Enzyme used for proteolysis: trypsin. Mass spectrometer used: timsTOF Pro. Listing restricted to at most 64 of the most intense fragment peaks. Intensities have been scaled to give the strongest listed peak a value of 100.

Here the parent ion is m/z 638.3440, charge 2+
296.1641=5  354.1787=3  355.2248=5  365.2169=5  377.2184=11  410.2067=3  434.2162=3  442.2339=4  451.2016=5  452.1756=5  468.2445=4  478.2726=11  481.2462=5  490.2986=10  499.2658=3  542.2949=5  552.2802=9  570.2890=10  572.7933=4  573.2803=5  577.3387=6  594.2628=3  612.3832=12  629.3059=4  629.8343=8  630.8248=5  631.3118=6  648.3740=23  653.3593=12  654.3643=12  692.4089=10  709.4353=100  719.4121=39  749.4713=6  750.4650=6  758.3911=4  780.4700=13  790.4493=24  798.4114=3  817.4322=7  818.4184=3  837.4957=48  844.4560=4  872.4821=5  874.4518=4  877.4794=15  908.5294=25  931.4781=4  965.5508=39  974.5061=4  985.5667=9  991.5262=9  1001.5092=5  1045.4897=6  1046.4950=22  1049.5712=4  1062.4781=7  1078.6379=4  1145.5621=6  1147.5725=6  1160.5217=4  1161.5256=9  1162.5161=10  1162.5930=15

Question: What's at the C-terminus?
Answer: Lysine, written K.

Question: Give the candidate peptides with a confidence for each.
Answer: {"IGNNSAAAVSMLK": "high, 99%"}

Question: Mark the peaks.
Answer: 478.2726 -> y4; 577.3387 -> y5; 648.3740 -> y6; 719.4121 -> y7; 790.4493 -> y8; 877.4794 -> y9; 991.5262 -> y10; 1162.5930 -> y12; 798.4114 -> b9; 974.5061 -> y10-NH3; 1145.5621 -> y12-NH3; 572.7933 -> y12-H2O²⁺; 573.2803 -> y12-NH3²⁺

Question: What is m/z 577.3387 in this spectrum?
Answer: Ion y5 is the peak at m/z 577.3387: the last 5 residues (VSMLK), charge 1+.